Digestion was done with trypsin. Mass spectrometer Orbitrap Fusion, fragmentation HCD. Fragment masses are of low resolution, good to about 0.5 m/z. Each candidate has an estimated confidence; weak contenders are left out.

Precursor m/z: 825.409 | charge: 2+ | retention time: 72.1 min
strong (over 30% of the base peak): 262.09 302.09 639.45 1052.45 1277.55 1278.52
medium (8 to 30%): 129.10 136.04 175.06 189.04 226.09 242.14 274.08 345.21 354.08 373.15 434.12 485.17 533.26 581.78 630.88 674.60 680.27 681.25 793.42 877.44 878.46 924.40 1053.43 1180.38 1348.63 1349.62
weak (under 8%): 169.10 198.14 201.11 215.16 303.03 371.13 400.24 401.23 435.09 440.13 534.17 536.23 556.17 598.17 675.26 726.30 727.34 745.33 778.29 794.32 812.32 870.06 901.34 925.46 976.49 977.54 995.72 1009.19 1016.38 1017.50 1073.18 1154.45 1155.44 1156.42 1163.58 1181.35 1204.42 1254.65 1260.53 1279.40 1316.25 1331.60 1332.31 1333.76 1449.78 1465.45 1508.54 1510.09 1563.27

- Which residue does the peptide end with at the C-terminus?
  Arginine (R).

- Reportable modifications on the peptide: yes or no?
  No, none to report.

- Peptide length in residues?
  Number of residues: 15.

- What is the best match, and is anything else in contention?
  MGIAPQQMLFVGDSR (confidence 0.99)

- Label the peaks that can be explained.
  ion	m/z
y1	175.06
y2	262.09
y4	434.12
y5	533.26
y6	680.27
y7	793.42
y8	924.40
y9	1052.45
y10	1180.38
y11	1277.55
y11^2	639.45
y12	1348.63
b2	189.04
b3	302.09
b4	373.15
b6	598.17
b7	726.30
y10-NH3	1163.58
y10-H2O^2	581.78
y11-NH3	1260.53
y12-NH3	1331.60
a3	274.08
a4	345.21
y4 13C	435.09
y5 13C	534.17
y6 13C	681.25
y7 13C	794.32
y8 13C	925.46
y9 13C	1053.43
y10 13C	1181.35
y11 13C	1278.52
y12 13C	1349.62

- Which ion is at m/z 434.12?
  The identity of the m/z 434.12 peak is y4: the last 4 residues (GDSR), charge 1+.

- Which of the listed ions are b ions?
  b2, b3, b4, b6 and b7.

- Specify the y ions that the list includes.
  y1, y2, y4, y5, y6, y7, y8, y9, y10, y11 and y12.

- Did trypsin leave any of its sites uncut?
  There are none.